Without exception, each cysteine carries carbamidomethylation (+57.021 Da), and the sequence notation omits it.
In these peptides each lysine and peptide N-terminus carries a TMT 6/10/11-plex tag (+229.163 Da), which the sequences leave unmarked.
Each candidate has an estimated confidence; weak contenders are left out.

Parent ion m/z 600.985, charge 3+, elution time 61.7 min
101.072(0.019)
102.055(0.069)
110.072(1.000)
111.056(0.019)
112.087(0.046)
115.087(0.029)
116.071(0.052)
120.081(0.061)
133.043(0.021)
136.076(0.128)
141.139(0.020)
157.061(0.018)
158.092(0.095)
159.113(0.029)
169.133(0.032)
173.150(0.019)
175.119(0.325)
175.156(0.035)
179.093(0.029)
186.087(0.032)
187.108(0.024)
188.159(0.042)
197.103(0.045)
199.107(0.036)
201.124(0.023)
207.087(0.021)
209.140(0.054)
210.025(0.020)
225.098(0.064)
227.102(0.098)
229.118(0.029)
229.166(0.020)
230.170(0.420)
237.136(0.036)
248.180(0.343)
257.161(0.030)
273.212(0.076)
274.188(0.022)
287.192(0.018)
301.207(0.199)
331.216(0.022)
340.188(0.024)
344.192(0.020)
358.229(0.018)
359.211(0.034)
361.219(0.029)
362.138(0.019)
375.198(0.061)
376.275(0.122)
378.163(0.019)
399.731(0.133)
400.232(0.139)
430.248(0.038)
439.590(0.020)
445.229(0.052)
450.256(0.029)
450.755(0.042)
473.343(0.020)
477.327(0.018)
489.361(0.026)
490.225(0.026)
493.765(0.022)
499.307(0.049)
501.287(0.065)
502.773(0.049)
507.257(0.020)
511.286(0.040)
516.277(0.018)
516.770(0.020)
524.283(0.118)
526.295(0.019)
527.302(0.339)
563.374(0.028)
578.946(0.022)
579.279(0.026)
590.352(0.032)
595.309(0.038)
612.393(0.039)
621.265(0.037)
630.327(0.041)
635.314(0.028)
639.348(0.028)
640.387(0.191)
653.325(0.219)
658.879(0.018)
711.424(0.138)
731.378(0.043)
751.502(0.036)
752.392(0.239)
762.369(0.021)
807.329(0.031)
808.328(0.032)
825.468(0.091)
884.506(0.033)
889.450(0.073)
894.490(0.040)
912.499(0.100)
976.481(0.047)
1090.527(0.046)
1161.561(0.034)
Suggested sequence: APEIANSHVEYSVR - 99%
Modifications: only the fixed ones
Calculated monoisotopic mass: 1799.9369 Da
Share of listed intensity explained: 70%
Source protein: Haptoglobin (HP, Q2TBU0)
Location: 33-46
Organism: Bos taurus
Fragment ions: 110.072 = immonium H, 230.170 = tag ion, 527.302 = b3, 175.119 = y1, 752.392 = y6, 653.325 = y5, 301.207 = b1, 640.387 = b4, 711.424 = b5, 136.076 = immonium Y, 524.283 = y4, 912.499 = b7, 227.102 = PE internal, 158.092 = y1-NH3, 825.468 = b6, 273.212 = a1, 889.450 = y7, 102.055 = immonium E, 225.098 = SH internal, 209.140 = HV-CO internal, 445.229 = y7(2+), 499.307 = a3, 976.481 = y8, 1090.527 = y9, 112.087 = immonium R-NH3, 197.103 = SH-CO internal, 630.327 = b10-H2O(2+), 894.490 = b7-H2O, 612.393 = a4, 595.309 = p-NH3(3+), 199.107 = PE-CO internal, 237.136 = HV internal, 1161.561 = y10, 884.506 = a7, 186.087 = AN internal, 257.161 = y2-NH3, 229.118 = VE internal, 361.219 = y3, 159.113 = SV-CO internal, 635.314 = y5-H2O, 340.188 = PEI internal, 187.108 = SV internal, 201.124 = VE-CO internal, 274.188 = y2, 207.087 = SH-H2O internal, 516.770 = b8-NH3(2+), 344.192 = y3-NH3, 507.257 = y4-NH3, 516.277 = b8-H2O(2+)

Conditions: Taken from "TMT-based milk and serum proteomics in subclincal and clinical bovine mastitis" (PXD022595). This sample is of Bos taurus origin. Naturally occurring bovine mastitis was studied by quantifying milk and serum proteome changes in healthy cows, cows with subclinical mastitis and cows with clinical mastitis. Samples from individual cows were TMT sixplex labelled together with a pooled internal standard and analysed by shotgun LC-MS/MS; these runs are the serum sets. Proteins were digested with trypsin. Which instrument? Q Exactive.